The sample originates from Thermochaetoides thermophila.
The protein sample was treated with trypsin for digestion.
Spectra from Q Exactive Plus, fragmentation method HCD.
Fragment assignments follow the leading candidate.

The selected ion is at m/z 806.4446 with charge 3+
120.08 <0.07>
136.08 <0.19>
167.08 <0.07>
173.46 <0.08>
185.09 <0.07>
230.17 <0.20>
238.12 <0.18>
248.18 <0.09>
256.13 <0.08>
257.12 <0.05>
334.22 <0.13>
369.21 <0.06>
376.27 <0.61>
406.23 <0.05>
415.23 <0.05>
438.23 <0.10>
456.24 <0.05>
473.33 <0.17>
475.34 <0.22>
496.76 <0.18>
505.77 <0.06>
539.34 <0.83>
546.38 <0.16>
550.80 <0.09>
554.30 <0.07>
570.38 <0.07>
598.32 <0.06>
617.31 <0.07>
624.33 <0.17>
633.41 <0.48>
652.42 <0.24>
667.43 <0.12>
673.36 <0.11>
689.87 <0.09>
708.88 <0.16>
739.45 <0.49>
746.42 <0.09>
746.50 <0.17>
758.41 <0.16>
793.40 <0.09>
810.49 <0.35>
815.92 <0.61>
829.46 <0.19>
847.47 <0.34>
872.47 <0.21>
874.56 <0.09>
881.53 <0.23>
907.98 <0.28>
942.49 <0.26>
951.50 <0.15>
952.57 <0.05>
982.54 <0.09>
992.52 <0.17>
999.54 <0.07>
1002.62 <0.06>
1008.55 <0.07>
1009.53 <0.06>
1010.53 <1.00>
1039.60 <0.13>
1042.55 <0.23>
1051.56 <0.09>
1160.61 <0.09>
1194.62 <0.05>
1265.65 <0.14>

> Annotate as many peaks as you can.
376.27  y(1)
539.34  y(2)
652.42  y(3)
739.45  y(4)
810.49  y(5)
881.53  y(6)
952.57  y(7)
1039.60  y(8)
746.42  b(5)
847.47  b(6)
1010.53  b(7)
1194.62  b(9)
1265.65  b(10)
829.46  b(6)-H2O
992.52  b(7)-H2O
982.54  a(7)
167.08  int(PS-H2O)
185.09  int(PS)
238.12  int(PSA-H2O)
256.13  int(PSA)
369.21  int(PSAL)
456.24  int(PSALS)
136.08  Y immonium
230.17  intact tag

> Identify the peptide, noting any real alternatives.
[+229.1629]-LQTSSTYPSALSAAASIYK[+229.1629], near certain, 99%